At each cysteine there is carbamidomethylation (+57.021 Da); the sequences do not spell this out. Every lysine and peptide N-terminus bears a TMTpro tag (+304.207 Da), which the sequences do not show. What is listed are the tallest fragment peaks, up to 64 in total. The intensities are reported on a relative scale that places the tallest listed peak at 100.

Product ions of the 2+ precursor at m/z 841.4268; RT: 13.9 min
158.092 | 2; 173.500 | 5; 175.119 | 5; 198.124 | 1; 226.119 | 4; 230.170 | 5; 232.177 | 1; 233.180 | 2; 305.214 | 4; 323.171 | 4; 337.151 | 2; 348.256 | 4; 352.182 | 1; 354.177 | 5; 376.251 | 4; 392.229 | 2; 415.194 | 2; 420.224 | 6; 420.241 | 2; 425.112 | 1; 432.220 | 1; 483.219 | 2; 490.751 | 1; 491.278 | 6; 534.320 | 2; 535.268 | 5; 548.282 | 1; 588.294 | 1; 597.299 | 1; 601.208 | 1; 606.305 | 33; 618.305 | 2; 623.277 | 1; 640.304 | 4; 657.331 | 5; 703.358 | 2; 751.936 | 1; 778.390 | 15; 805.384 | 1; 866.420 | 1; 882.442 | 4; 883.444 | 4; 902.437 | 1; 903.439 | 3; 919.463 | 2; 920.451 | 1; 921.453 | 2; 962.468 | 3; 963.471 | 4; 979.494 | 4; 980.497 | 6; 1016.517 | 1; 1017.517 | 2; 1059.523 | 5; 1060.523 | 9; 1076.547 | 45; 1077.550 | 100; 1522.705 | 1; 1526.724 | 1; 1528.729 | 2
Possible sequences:
* ADDPPPQPQQER (0.99)
Error: -0.1 ppm | Explained intensity: 46% | From protein: HECT and RLD domain containing E3 ubiquitin protein ligase family member 1 (Herc1, A0A0G2JTT6) | Residues: 1414-1425 | Organism: Rattus norvegicus | Neutral mass: 1680.839 Da
Identified fragments:
158.092 | 2 [y1-NH3+]; 173.500 | 5 [unassigned]; 175.119 | 5 [y1+]; 198.124 | 1 [unassigned]; 226.119 | 4 [unassigned]; 230.170 | 5 [unassigned]; 232.177 | 1 [unassigned]; 233.180 | 2 [unassigned]; 305.214 | 4 [whole tag]; 323.171 | 4 [internal PPQ]; 337.151 | 2 [unassigned]; 348.256 | 4 [a1+]; 352.182 | 1 [unassigned]; 354.177 | 5 [internal QPQ]; 376.251 | 4 [b1+]; 392.229 | 2 [unassigned]; 415.194 | 2 [y3-NH3+]; 420.224 | 6 [internal PPPQ]; 420.241 | 2 [unassigned]; 425.112 | 1 [unassigned]; 432.220 | 1 [y3+]; 483.219 | 2 [internal PQQE]; 490.751 | 1 [unassigned]; 491.278 | 6 [b2+]; 534.320 | 2 [unassigned]; 535.268 | 5 [unassigned]; 548.282 | 1 [internal PPQPQ]; 588.294 | 1 [b3-H2O+]; 597.299 | 1 [unassigned]; 601.208 | 1 [unassigned]; 606.305 | 33 [b3+]; 618.305 | 2 [unassigned]; 623.277 | 1 [unassigned]; 640.304 | 4 [y5-NH3+]; 657.331 | 5 [y5+]; 703.358 | 2 [b4+]; 751.936 | 1 [unassigned]; 778.390 | 15 [unassigned]; 805.384 | 1 [unassigned]; 866.420 | 1 [unassigned]; 882.442 | 4 [y7+]; 883.444 | 4 [y7+ M+1]; 902.437 | 1 [unassigned]; 903.439 | 3 [unassigned]; 919.463 | 2 [unassigned]; 920.451 | 1 [unassigned]; 921.453 | 2 [unassigned]; 962.468 | 3 [y8-NH3+]; 963.471 | 4 [y8-NH3+ M+1]; 979.494 | 4 [y8+]; 980.497 | 6 [unassigned]; 1016.517 | 1 [unassigned]; 1017.517 | 2 [unassigned]; 1059.523 | 5 [y9-NH3+]; 1060.523 | 9 [unassigned]; 1076.547 | 45 [y9+]; 1077.550 | 100 [unassigned]; 1522.705 | 1 [unassigned]; 1526.724 | 1 [unassigned]; 1528.729 | 2 [unassigned]

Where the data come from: The sample material stems from Rattus norvegicus. Experimental condition: material: whole brain. enzyme=trypsin. How were the spectra acquired? On Orbitrap Fusion, using HCD.